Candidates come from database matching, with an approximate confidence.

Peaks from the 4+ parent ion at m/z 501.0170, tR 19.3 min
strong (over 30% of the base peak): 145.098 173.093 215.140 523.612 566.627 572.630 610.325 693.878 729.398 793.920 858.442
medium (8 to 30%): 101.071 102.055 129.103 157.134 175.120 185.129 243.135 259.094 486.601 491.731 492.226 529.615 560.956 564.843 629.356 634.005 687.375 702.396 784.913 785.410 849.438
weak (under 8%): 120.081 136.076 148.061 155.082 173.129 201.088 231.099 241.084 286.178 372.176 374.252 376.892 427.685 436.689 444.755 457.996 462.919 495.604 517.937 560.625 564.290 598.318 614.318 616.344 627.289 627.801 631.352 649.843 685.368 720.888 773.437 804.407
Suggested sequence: TALEEAEEARKAAEQAKR
Probability correct: 99%
Modifications: none; Explained intensity: 76%; Cleavages seen: 13 of 17; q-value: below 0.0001; Protein match: Methyl-accepting chemotaxis protein (DVU_1857, Q72AY3); Position in protein: 390-407; Protein's organism: Nitratidesulfovibrio vulgaris; Order not fixed by the main ion series: A9-K11, E14-Q15, A16-K17
Annotation: 101.071: Q immonium, 102.055: E immonium, 145.098: a2, 155.082: b2-H2O, 157.134: internal AL-CO, 173.093: b2, 175.120: y1, 185.129: internal AL, 201.088: internal EA, 215.140: internal LE-CO, 231.099: internal EE-CO, 241.084: internal EE-H2O, 243.135: internal LE, 259.094: internal EE, 286.178: b3, 372.176: internal LEE, 374.252: y3, 376.892: y10+++, 457.996: y16++++, 462.919: y12+++, 486.601: y13+++, 529.615: y14+++, 572.630: y15+++, 610.325: y16+++, 629.356: y11++, 631.352: y5, 634.005: y17+++, 685.368: y6-NH3, 693.878: y12++, 702.396: y6, 720.888: y13-NH3++, 729.398: y13++, 773.437: y7, 784.913: y14-H2O++, 785.410: y14-NH3++, 793.920: y14++, 849.438: y15-H2O++, 858.442: y15++

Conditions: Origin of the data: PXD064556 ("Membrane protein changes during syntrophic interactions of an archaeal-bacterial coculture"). Species listed for the study: Nitratidesulfovibrio vulgaris str. Hildenborough and Methanococcus maripaludis S2. Experimental condition: material: whole cells; medium: CCMA medium, anaerobic, 37 °C; time: stationary phase. Cleavage enzyme: trypsin. Acquisition: HCD on Orbitrap Exploris 480.